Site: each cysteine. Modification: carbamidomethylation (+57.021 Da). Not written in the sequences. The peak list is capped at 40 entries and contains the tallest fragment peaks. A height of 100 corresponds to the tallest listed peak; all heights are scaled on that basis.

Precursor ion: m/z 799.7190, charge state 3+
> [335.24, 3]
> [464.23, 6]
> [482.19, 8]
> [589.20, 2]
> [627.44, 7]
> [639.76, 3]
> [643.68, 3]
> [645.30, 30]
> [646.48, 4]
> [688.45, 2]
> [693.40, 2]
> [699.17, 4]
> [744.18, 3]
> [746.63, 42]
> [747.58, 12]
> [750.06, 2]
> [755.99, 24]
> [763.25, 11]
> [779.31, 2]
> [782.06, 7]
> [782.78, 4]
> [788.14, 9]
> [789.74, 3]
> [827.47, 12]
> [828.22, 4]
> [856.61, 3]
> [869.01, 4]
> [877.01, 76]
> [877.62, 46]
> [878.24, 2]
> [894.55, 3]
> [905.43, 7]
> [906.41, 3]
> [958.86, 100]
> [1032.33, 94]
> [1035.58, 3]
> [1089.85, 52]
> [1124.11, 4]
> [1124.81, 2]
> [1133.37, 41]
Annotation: b(18)++ = 958.86, b(19)++ = 1032.33, b(17)++ = 877.01, b(20)++ = 1089.85, y(13)++ = 746.63, b(21)++ = 1133.37, y(5) = 645.30, b(21)+++ = 755.99, b(16)++ = 827.47, b(15)++ = 763.25, y(4) = 482.19, b(9) = 905.43, y(4)-H2O = 464.23, b(21)-H2O++ = 1124.11, b(14)++ = 699.17, y(5) iso1 = 646.48, y(6) = 744.18, y(3) = 335.24, b(9) iso1 = 906.41
Proposed sequence: KGEGVSLYAPSHGLQEVYFDSN
Est. probability: 0.90
Modified residues: none
Elemental formula: C107H157N27O36
Share of listed intensity explained: 80%
Backbone bonds with an ion: 9 of 21
Order not fixed by the main ion series: K1-A9, P10-L14

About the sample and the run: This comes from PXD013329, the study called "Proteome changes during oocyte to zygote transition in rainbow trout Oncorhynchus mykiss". Sample: Oncorhynchus mykiss. The study measures proteome changes in rainbow trout eggs across the oocyte-to-zygote transition using label-free quantification. Eggs from six females were sampled unfertilized and at 50 min, 200 min and 15 h after fertilization. Sample details: material: egg; extract: 1% SDS lysate, in-gel trypsin digest. Digestion enzyme: trypsin. The fragmentation method was CID, and the measurements were made on LTQ Orbitrap Elite. The fragment scans are low resolution (about ±0.5 m/z).